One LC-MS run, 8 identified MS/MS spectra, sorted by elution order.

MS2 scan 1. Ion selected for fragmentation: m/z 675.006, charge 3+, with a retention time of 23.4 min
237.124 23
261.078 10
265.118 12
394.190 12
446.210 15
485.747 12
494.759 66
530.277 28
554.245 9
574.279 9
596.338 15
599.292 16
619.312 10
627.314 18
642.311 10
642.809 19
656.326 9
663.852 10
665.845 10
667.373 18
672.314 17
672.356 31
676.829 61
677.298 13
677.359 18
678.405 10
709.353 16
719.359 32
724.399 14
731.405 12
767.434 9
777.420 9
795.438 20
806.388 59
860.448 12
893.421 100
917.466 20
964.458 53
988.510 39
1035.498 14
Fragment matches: {"237.124": "a_2", "265.118": "b_2", "494.759": "b_10++", "530.277": "b_11++", "719.359": "y_6", "731.405": "b_7", "806.388": "y_7", "860.448": "b_8", "893.421": "y_8", "917.466": "b_9", "964.458": "y_9", "988.510": "b_10", "1035.498": "y_10"}
Potential peptides:
* TYGAKPIEGAAASSSQEEVK, 0.90
Modifications: none
Monoisotopic mass: 2021.9906 Da
Bond coverage: 9 of 19

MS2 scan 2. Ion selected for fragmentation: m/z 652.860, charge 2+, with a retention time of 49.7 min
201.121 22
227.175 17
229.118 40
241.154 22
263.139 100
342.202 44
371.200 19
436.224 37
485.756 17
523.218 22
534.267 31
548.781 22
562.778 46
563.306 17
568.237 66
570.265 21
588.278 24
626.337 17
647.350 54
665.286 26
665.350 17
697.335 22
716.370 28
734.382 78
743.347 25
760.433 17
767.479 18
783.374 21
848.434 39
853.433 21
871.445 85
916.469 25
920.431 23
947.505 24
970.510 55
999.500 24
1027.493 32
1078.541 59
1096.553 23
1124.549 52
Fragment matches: {"227.175": "b_2", "563.306": "y_5", "716.370": "y_7-NH3", "848.434": "y_8", "916.469": "b_9", "947.505": "y_9", "1078.541": "y_10"}
Potential peptides:
* IIMVDGLSSEIK, 0.90
Modifications: none
Monoisotopic mass: 1303.7057 Da
Bond coverage: 5 of 11

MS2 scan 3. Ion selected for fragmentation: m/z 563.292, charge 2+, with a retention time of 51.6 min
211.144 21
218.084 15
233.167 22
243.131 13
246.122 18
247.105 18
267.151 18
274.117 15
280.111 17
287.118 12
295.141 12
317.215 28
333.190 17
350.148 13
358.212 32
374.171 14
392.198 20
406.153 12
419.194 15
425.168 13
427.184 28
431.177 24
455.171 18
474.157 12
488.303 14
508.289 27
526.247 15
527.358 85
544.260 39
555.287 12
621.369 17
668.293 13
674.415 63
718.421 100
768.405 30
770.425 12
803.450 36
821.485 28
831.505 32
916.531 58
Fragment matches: {"317.215": "y_3", "358.212": "FPI internal", "392.198": "FFP internal", "455.171": "C(cam)FF internal", "527.358": "y_5", "674.415": "y_6", "821.485": "y_7"}
Potential peptides:
* GSC(cam)FFPIIGK, 0.90
Modifications: carbamidomethylation on C3
Monoisotopic mass: 1124.5689 Da
Bond coverage: 4 of 9

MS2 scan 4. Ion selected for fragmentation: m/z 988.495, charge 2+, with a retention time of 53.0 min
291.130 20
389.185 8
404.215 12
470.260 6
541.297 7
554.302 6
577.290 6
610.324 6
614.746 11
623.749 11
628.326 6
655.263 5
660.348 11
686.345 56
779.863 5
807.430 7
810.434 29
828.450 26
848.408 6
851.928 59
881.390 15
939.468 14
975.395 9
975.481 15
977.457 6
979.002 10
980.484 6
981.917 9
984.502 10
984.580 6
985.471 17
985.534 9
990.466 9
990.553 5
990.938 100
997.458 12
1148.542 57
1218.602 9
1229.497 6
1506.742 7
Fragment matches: {"470.260": "b_5", "541.297": "b_6", "610.324": "b_7-H2O", "628.326": "b_7", "810.434": "b_9-H2O", "828.450": "b_9", "851.928": "y_18++", "881.390": "y_9", "977.457": "y_10-NH3", "1148.542": "y_12", "1506.742": "y_16"}
Potential peptides:
* SSVPVASSLPGIGMDSMAAAK, 0.90
Modifications: none
Monoisotopic mass: 1974.9754 Da
Bond coverage: 6 of 20

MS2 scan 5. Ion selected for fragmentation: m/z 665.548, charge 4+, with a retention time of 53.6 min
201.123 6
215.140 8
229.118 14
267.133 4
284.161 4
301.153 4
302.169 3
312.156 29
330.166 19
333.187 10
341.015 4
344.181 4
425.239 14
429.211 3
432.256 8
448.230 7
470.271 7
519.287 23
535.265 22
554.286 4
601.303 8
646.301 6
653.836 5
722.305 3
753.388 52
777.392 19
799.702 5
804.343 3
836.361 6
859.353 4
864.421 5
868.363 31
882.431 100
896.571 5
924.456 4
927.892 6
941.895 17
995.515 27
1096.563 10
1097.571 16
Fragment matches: {"312.156": "LES-H2O internal", "330.166": "LES internal", "448.230": "y_3", "535.265": "y_4", "646.301": "y_5-H2O", "722.305": "b_13++", "777.392": "y_6", "799.702": "y_20+++", "859.353": "b_15-H2O++", "864.421": "y_13-H2O++", "868.363": "b_15++", "924.456": "y_7", "941.895": "b_16++"}
Potential peptides:
* DM(ox)ANHGQSGERPFYEFLESC(cam)LR, 0.90
Modifications: oxidation on M2 and carbamidomethylation on C20
Monoisotopic mass: 2658.1591 Da
Bond coverage: 6 of 21

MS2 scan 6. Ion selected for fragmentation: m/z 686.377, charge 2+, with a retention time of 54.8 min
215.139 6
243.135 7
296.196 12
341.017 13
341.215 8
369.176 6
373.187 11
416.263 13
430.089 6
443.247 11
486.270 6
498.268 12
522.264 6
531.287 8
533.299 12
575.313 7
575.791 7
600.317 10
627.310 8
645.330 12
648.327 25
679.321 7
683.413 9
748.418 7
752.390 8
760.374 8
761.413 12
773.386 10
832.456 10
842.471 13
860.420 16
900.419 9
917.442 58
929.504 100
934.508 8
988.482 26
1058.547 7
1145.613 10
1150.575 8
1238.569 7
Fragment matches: {"296.196": "b_3-H2O", "443.247": "b_4", "533.299": "y_5", "648.327": "y_6", "761.413": "y_7", "832.456": "y_8", "929.504": "y_9", "1058.547": "y_10"}
Potential peptides:
* LSLEPAIDSITGR, 0.99
Modifications: none
Monoisotopic mass: 1370.7405 Da
Bond coverage: 6 of 12

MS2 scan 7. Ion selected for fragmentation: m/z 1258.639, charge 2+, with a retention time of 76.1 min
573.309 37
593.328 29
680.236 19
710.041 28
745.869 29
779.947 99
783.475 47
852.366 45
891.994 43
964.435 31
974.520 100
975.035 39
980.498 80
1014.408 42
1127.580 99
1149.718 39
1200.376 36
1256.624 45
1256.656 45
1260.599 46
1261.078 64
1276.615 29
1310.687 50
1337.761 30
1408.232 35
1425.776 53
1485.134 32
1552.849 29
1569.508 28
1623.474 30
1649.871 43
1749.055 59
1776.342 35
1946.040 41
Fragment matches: {"964.435": "b_8", "974.520": "y_17++", "980.498": "y_8", "1127.580": "y_9", "1276.615": "b_11", "1552.849": "y_13", "1649.871": "b_14"}
Potential peptides:
* FEEYPNALQIALFLDNTQYVK, 0.90
Modifications: none
Monoisotopic mass: 2515.2635 Da
Bond coverage: 6 of 20

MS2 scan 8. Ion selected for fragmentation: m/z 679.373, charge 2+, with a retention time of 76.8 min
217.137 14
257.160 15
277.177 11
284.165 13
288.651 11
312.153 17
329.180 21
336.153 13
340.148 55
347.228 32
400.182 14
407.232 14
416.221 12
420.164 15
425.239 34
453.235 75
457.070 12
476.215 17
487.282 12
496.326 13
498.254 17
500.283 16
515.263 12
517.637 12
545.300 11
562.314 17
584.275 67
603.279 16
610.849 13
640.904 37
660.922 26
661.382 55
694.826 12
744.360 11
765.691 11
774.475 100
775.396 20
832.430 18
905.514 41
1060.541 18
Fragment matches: {"312.153": "a_3", "340.148": "b_3", "347.228": "y_3", "425.239": "a_4", "453.235": "b_4", "545.300": "y_5-NH3", "562.314": "y_5", "584.275": "b_5", "661.382": "y_6", "774.475": "y_7", "905.514": "y_8"}
Potential peptides:
* (pyro)-QEVLMLVTNSLK, 0.99
Modifications: cyclisation to pyroglutamate on the N-terminus
Monoisotopic mass: 1356.7323 Da
Bond coverage: 6 of 11

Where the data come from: This sample is of Arabidopsis thaliana origin. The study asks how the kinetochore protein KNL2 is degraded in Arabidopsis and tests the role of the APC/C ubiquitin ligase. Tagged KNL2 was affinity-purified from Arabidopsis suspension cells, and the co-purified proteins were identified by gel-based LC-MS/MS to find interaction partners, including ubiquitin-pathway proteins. Sample conditions: extract: IgG bead affinity purification, in-gel tryptic digest. Cleaved with trypsin. Instrument of acquisition: maXis.